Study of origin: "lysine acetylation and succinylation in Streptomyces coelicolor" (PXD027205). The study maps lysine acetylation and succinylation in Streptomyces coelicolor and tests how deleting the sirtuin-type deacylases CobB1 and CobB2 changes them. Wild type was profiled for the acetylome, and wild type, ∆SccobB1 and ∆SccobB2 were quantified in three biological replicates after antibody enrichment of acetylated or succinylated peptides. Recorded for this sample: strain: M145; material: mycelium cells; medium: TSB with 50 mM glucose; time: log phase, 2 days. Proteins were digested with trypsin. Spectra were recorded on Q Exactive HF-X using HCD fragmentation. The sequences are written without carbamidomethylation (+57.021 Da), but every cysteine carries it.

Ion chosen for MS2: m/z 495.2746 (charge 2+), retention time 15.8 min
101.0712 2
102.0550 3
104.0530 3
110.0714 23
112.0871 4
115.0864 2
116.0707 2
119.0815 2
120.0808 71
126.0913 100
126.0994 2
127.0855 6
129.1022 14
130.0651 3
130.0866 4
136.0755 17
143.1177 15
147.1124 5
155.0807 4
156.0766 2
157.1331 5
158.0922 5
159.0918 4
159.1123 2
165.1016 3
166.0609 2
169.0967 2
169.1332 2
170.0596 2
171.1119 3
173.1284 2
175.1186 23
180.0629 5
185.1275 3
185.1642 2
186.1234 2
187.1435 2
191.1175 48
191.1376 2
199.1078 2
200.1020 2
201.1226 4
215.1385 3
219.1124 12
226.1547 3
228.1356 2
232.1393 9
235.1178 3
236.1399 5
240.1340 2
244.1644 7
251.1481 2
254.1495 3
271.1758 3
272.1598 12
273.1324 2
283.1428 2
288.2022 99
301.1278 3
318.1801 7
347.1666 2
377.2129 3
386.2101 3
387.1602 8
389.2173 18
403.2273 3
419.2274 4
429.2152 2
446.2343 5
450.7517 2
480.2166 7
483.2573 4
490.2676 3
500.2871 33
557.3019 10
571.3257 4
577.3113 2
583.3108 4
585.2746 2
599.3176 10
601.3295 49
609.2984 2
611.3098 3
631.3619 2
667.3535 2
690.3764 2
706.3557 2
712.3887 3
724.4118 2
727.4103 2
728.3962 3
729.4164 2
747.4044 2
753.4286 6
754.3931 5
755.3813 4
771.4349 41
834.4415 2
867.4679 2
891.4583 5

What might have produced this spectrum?
AFK[+42.0106]TPDLR
Probability correct: 99%

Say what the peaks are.
112.0871 [imm R-NH3] | 120.0808 [imm F] | 126.0913 [imm K(ac)-NH3] | 143.1177 [imm K(ac)] | 158.0922 [y1-NH3] | 171.1119 [internal-TP-CO] | 175.1186 [y1] | 191.1175 [a2] | 199.1078 [internal-TP] | 219.1124 [b2] | 244.1644 [internal-K[+42.0106]T-CO] | 254.1495 [internal-K[+42.0106]T-H2O] | 271.1758 [y2-NH3] | 272.1598 [internal-K[+42.0106]T] | 288.2022 [y2] | 318.1801 [internal-FK[+42.0106]] | 377.2129 [y6-H2O^2] | 389.2173 [b3] | 403.2273 [y3] | 419.2274 [internal-FK[+42.0106]T] | 450.7517 [y7-H2O^2] | 483.2573 [y4-NH3] | 490.2676 [b4] | 500.2871 [y4] | 601.3295 [y5] | 753.4286 [y6-H2O] | 771.4349 [y6]